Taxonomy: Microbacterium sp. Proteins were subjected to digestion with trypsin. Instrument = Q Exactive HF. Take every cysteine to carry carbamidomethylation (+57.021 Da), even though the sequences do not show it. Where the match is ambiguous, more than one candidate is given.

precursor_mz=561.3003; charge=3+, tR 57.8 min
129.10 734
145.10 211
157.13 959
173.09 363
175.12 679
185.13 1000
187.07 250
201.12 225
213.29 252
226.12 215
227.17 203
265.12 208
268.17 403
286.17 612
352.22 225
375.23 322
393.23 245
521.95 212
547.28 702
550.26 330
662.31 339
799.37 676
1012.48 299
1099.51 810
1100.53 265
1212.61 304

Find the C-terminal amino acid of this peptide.
Arginine (R).

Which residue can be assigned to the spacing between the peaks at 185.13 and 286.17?
Observed 101.04, residue mass 101.05, matched to threonine (T).

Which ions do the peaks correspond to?
internal AT-CO	145.10
a2	157.13
internal AT	173.09
y1	175.12
b2	185.13
internal LS	201.12
internal LL	227.17
b3-H2O	268.17
b3	286.17
y3	375.23
y5	547.28
y11(2+)	550.26
y6	662.31
y7	799.37
y10	1012.48
y11	1099.51
y12	1212.61

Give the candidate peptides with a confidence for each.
{"LATALLSGGVHDGDTVR": "high"}

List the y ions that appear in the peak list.
y1, y3, y5, y6, y7, y10, y11 and y12.

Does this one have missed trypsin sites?
No.